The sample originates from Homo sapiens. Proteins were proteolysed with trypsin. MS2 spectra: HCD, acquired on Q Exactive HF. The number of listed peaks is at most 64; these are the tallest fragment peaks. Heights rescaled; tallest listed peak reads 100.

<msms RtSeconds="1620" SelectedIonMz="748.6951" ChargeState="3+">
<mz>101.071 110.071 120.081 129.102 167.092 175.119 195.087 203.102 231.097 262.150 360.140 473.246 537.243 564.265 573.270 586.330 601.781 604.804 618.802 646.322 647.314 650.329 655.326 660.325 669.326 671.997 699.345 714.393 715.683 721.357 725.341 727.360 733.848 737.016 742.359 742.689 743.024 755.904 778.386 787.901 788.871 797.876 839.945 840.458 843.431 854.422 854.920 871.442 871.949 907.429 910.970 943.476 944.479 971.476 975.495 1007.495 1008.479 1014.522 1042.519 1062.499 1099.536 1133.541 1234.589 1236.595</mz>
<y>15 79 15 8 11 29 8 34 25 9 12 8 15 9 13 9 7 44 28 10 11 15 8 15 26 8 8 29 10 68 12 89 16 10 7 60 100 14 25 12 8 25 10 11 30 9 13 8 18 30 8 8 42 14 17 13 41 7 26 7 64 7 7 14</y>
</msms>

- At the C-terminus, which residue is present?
  R, that is, arginine.

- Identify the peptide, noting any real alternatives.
  TEELNREVAGHTEQLQM[Oxidation]SR (confidence 99%)

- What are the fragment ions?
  [(743.024, "prec-NH3^3"), (727.360, "prec-CH4SO^3"), (110.071, "H immonium"), (1099.536, "b(10)"), (742.689, "prec-H2O^3"), (944.479, "y(8)-CH4SO"), (1008.479, "y(8)"), (203.102, "a(2)"), (907.429, "y(7)"), (843.431, "y(7)-CH4SO"), (175.119, "y(1)"), (714.393, "y(6)-CH4SO"), (618.802, "b(11)^2"), (669.326, "b(12)^2"), (1042.519, "b(9)"), (778.386, "y(6)"), (231.097, "b(2)"), (797.876, "b(14)^2"), (975.495, "y(17)-CH4SO^2"), (733.848, "b(13)^2"), (650.329, "y(5)"), (537.243, "y(4)"), (660.325, "b(12)-H2O^2"), (101.071, "Q immonium"), (1236.595, "b(11)"), (971.476, "b(8)"), (1007.495, "y(17)^2"), (573.270, "y(9)^2"), (854.920, "b(15)^2 13C"), (360.140, "b(3)"), (167.092, "internal GH-CO"), (586.330, "y(5)-CH4SO"), (854.422, "b(15)^2"), (262.150, "y(2)"), (564.265, "y(9)-H2O^2"), (473.246, "y(4)-CH4SO"), (671.997, "y(17)^3"), (788.871, "b(14)-H2O^2"), (195.087, "internal GH"), (601.781, "y(10)^2"), (1014.522, "a(9)")]